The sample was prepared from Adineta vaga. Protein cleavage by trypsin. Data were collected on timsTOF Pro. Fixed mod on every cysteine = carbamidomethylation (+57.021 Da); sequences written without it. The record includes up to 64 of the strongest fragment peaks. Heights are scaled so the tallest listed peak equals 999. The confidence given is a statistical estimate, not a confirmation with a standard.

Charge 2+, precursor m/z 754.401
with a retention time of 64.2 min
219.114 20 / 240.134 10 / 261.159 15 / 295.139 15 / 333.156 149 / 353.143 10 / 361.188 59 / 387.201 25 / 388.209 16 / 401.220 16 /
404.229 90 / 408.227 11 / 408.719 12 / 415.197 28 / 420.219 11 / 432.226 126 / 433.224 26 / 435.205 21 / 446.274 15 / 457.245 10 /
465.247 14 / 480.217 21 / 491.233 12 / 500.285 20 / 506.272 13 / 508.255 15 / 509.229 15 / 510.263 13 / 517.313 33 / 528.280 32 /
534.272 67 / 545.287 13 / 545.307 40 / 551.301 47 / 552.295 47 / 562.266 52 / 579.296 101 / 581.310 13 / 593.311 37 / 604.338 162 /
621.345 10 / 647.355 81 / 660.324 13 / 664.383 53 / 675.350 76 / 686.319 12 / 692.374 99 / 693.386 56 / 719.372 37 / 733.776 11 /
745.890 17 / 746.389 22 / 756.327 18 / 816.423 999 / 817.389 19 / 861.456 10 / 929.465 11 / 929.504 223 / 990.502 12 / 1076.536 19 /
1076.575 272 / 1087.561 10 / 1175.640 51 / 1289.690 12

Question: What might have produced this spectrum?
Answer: FANVFLPDGTATVR 0.99

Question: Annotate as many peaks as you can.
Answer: b2 at 219.114, internal-FL at 261.159, b3 at 333.156, internal-NVF at 361.188, a4 at 404.229, y8 2+ at 408.719, b4-NH3 at 415.197, b4 at 432.226, y4 at 446.274, y9 2+ at 465.247, a5 at 551.301, b5-NH3 at 562.266, b5 at 579.296, y6 at 604.338, a6 at 664.383, b6-NH3 at 675.350, b6 at 692.374, y7 at 719.372, parent-NH3 2+ at 745.890, parent-NH3 2+ isotope at 746.389, y8 at 816.423, y9 at 929.504, y10 at 1076.575, y11 at 1175.640, y12 at 1289.690

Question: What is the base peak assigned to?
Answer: Identity of m/z 816.423: y8 - the last 8 residues (PDGTATVR), charge 1+.

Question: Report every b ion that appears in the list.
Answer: b2, b3, b4, b5 and b6.

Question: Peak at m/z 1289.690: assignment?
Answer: The peak at m/z 1289.690 belongs to y12, i.e. the last 12 residues (NVFLPDGTATVR), charge 1+.